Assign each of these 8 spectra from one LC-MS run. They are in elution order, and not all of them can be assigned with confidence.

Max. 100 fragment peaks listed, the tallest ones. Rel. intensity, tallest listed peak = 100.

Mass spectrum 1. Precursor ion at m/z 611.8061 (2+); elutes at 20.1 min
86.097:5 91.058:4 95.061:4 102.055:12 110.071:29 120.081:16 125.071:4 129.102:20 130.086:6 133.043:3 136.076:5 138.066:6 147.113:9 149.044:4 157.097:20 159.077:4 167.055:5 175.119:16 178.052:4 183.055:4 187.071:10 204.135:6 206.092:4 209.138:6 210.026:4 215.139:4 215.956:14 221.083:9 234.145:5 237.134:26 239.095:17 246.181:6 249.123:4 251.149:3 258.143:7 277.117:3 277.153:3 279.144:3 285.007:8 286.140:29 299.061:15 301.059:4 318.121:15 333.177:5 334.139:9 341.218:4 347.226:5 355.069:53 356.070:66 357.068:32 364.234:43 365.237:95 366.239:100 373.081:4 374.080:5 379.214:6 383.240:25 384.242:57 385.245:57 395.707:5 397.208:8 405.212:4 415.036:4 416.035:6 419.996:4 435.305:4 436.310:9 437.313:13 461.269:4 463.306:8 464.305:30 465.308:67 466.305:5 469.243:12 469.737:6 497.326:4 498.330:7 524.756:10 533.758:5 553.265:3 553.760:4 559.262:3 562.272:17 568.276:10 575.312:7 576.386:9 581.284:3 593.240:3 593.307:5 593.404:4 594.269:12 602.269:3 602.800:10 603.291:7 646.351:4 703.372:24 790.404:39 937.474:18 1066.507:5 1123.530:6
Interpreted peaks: y1 at 147.113 | y2 at 333.177 | y3 at 461.269 | y4 at 575.312 | y5 at 646.351 | y6 at 703.372 | y7 at 790.404 | y7²⁺ at 395.707 | y8 at 937.474 | y8²⁺ at 469.243 | y9 at 1066.507 | y9²⁺ at 533.758 | y10 at 1123.530 | y10²⁺ at 562.272 | b2 at 157.097 | b3 at 286.140 | y1-NH3 at 130.086 | y9-H2O²⁺ at 524.756 | y10-H2O²⁺ at 553.265 | y10-NH3²⁺ at 553.760 | a2 at 129.102 | a3 at 258.143 | p-H2O²⁺ at 602.800 | p-NH3²⁺ at 603.291 | int. GEF at 334.139 | imm(E) at 102.055 | imm(F) at 120.081
Best hit: VGEFSGANKE(cam)K
Estimated confidence: 65%
Close rivals: VGEFSGANK(cam)EK (10%)

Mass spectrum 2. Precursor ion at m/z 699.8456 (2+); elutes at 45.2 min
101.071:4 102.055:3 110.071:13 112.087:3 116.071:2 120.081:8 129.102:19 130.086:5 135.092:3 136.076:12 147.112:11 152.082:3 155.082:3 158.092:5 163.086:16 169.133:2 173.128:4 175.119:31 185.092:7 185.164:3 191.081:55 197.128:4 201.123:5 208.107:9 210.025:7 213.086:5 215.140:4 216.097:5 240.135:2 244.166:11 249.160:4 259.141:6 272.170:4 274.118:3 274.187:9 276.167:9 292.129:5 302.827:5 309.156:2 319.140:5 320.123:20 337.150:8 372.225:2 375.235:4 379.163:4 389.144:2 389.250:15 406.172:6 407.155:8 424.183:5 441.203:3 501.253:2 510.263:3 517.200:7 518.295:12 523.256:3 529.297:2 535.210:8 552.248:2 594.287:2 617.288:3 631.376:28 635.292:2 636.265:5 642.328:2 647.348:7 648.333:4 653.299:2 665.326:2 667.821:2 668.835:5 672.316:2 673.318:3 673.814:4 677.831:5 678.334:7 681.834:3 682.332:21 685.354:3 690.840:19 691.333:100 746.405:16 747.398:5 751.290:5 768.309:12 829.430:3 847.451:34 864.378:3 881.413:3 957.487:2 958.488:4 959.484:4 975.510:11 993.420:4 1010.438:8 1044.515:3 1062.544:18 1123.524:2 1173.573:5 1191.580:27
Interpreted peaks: nothing assigned
Best hit: no reliable match

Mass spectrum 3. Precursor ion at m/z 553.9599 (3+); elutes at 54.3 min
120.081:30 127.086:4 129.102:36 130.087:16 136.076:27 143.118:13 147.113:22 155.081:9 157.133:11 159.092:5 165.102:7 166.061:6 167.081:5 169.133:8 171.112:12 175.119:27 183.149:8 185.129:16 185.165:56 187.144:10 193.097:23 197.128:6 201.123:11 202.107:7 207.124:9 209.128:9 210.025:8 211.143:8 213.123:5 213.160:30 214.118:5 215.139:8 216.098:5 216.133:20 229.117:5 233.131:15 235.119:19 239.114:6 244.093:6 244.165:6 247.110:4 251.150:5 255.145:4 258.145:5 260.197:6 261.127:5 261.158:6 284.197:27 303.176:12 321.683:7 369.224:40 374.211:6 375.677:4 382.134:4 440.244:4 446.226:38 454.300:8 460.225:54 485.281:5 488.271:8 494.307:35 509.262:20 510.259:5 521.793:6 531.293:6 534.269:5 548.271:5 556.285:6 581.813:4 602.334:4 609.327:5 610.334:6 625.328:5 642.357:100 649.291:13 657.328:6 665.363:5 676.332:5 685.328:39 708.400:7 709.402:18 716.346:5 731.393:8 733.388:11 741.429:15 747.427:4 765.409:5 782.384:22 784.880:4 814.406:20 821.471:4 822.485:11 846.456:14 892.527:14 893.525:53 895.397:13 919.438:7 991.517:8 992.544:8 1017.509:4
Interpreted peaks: y1 at 175.119 | y2 at 303.176 | y5 at 642.357 | y5²⁺ at 321.683 | y6 at 741.429 | y8²⁺ at 488.271 | b4 at 556.285 | b5 at 685.328 | b6 at 782.384 | b7 at 919.438 | b7²⁺ at 460.225 | y5-NH3 at 625.328 | y11-NH3²⁺ at 657.328 | imm(F) at 120.081
Best hit: (+26)-RFPEEPHVPLEQR
Estimated confidence: 65%

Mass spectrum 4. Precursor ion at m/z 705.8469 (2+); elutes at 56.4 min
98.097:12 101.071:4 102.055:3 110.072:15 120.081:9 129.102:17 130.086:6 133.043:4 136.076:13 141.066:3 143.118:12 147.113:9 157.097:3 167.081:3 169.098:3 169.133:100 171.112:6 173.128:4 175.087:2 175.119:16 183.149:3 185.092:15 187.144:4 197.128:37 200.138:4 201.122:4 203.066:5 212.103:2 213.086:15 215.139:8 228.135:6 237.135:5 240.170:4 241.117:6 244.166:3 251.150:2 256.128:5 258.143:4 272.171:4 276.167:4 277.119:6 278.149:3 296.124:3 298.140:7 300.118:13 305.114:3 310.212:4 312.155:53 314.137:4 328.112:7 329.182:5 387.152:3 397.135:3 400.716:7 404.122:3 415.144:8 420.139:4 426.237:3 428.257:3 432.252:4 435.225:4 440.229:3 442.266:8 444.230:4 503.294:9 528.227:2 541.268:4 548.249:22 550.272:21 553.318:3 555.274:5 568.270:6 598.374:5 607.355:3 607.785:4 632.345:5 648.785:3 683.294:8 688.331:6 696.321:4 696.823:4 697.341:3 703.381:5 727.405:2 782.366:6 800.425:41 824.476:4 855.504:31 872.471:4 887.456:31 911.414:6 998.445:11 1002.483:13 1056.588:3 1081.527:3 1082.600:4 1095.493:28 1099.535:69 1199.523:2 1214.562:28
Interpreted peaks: y1 at 175.119 | y4 at 432.252 | y5 at 503.294 | y8 at 800.425 | y8²⁺ at 400.716 | y9 at 887.456 | y9²⁺ at 444.230 | y10 at 1002.483 | y11 at 1099.535 | y11²⁺ at 550.272 | y12 at 1214.562 | y12²⁺ at 607.785 | b2 at 197.128 | b3 at 312.155 | y9-H2O²⁺ at 435.225 | y11-H2O at 1081.527 | y11-H2O²⁺ at 541.268 | a2 at 169.133 | int. GL-CO at 143.118 | int. SP-CO at 157.097 | int. SP-H2O at 167.081 | int. PA at 169.098 | int. GL at 171.112 | int. SP at 185.092 | int. DS at 203.066 | int. DP at 213.086 | int. SPA at 256.128 | int. SGL at 258.143 | int. PAE at 298.140 | int. PDS at 300.118 | int. DPD at 328.112 | int. ASGL at 329.182 | int. DPDS at 415.144 | imm(E) at 102.055
Best hit: (+26)-AVDPDSPAEASGLR
Estimated confidence: 80%

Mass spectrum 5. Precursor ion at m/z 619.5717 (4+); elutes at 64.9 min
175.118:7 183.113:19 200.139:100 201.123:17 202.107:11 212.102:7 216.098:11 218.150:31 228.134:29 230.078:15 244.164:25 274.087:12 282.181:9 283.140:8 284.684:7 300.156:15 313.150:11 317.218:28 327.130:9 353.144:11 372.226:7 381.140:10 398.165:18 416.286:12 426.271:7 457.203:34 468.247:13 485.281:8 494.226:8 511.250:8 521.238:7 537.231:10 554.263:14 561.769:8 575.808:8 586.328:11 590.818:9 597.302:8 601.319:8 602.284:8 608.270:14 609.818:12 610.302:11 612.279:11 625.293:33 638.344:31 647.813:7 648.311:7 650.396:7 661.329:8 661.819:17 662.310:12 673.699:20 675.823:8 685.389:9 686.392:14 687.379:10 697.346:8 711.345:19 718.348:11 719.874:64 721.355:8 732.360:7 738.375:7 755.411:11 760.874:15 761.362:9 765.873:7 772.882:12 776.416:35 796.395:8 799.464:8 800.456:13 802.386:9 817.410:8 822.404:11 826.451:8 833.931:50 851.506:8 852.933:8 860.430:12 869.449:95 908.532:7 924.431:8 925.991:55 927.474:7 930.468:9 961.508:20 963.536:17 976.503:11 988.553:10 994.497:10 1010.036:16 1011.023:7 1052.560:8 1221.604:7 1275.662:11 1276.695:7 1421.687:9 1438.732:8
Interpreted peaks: y2 at 218.150 | y3 at 317.218 | y4 at 416.286 | y8 at 851.506 | y11²⁺ at 638.344 | y12 at 1438.732 | y12²⁺ at 719.874 | y13²⁺ at 776.416 | y14²⁺ at 833.931 | y15²⁺ at 869.449 | y16²⁺ at 925.991 | y17²⁺ at 961.508 | y18²⁺ at 1010.036 | y18³⁺ at 673.699 | b2 at 228.134 | b4 at 457.203 | b6 at 625.293 | b7 at 738.375 | y2-NH3 at 201.123 | b5-NH3 at 537.231 | b6-NH3 at 608.270 | b7-NH3 at 721.355 | a2 at 200.139 | a6 at 597.302 | int. NP at 212.102 | int. DN at 230.078 | int. PAI at 282.181 | int. NPA at 283.140 | int. IAD at 300.156 | int. DNP at 327.130 | int. DNPA at 398.165 | int. QVVV at 426.271 | int. PAIAD at 468.247
Best hit: NIDNPAIADIYTE(cam)HAHQVVVAK
Estimated confidence: 25%
Close rivals: NIDNPAIADIYTEHAH(cam)QVVVAK (25%); NIDNPAIADIYTEH(cam)AHQVVVAK (20%)

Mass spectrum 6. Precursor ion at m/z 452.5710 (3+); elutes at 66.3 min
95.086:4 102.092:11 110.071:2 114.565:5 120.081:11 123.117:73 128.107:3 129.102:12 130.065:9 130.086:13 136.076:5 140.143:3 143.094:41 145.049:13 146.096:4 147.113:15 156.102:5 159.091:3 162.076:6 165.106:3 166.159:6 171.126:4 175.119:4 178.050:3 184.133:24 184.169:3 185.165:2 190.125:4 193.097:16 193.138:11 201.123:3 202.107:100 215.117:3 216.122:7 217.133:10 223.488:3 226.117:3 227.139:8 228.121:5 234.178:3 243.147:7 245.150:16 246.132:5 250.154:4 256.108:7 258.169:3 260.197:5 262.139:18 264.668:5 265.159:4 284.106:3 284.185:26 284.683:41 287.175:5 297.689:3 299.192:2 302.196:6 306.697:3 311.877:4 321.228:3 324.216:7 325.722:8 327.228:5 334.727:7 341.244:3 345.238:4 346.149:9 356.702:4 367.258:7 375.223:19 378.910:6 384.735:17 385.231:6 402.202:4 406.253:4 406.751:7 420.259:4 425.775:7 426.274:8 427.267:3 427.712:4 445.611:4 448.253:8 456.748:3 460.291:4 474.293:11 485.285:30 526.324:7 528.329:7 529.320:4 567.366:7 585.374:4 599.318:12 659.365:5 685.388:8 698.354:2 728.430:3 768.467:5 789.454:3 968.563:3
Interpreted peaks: y1 at 147.113 | y2 at 262.139 | y3 at 375.223 | y4 at 474.293 | y1-H2O at 129.102 | y1-NH3 at 130.086 | imm(F) at 120.081 | imm(Y) at 136.076 | imm(W) at 159.091
Best hit: (ac)-GSFKYAWVLDK
Estimated confidence: 40%

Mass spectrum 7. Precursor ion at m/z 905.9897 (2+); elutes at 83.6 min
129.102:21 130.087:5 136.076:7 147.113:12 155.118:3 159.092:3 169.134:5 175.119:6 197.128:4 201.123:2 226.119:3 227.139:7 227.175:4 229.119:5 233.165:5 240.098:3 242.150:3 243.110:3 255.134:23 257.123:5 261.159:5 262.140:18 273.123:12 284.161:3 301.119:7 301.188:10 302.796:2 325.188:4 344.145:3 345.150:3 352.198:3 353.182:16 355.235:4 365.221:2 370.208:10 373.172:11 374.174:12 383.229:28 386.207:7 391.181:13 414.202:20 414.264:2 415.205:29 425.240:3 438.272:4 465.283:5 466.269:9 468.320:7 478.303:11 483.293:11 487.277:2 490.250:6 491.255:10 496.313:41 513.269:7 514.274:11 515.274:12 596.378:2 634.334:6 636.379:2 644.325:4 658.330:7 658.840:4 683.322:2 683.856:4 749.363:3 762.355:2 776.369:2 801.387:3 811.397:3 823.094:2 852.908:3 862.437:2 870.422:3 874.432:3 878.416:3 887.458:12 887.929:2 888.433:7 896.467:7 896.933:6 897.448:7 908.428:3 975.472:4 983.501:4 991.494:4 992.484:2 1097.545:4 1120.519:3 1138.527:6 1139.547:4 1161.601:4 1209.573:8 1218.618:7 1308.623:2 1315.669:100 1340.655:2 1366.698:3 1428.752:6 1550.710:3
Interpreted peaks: y1 at 175.119 | y5 at 634.334 | y6 at 749.363 | y8 at 991.494 | y10 at 1161.601 | y11 at 1218.618 | y12 at 1315.669 | y13 at 1428.752 | b2 at 255.134 | b3 at 383.229 | b4 at 496.313 | b3-H2O at 365.221 | b4-H2O at 478.303 | a2 at 227.139 | a3 at 355.235 | a4 at 468.320 | int. IPGG at 325.188 | int. PGGII at 438.272
Best hit: (+26)-VEKIPGGIIEDSC(cam)VLR
Estimated confidence: 85%

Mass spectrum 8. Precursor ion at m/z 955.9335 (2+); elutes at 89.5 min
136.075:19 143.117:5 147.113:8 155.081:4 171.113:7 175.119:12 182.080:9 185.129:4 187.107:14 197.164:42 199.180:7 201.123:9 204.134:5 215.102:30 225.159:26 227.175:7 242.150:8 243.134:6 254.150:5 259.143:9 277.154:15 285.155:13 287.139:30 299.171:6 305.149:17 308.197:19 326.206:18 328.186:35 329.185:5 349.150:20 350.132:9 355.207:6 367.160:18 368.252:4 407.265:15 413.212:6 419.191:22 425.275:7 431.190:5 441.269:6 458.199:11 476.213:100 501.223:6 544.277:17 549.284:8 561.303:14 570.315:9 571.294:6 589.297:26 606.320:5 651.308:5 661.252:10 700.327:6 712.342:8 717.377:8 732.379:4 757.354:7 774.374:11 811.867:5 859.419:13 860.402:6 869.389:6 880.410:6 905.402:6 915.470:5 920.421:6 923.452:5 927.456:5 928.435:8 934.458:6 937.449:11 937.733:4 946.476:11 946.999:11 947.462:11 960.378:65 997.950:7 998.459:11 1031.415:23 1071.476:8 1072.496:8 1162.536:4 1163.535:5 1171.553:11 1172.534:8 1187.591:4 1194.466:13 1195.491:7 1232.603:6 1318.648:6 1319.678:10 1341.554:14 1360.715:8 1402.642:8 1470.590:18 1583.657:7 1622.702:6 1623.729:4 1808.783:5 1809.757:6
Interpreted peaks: y1 at 147.113 | y4 at 501.223 | y5 at 661.252 | y7 at 960.378 | y8 at 1031.415 | y9 at 1194.466 | y10 at 1341.554 | y11 at 1470.590 | y12 at 1583.657 | b2 at 215.102 | b3 at 328.186 | b4 at 441.269 | b5 at 570.315 | b6 at 717.377 | b10-H2O at 1232.603 | a2 at 187.107 | imm(Y) at 136.075
Best hit: DVLIEFYAPW(ox)C(cam)GHC(cam)K
Estimated confidence: 70%
Close rivals: DVLIEFYAP(ox)WC(cam)GHC(cam)K (5%)

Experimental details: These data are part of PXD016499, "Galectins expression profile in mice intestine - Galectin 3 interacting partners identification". Species sampled: Mus musculus. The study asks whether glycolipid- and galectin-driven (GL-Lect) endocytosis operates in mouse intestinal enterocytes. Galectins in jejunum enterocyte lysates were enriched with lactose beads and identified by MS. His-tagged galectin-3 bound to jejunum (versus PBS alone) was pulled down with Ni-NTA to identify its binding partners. The sample: strain: C57BL/6; material: jejunum enterocytes. Cleavage enzyme: trypsin. Fragmentation by HCD.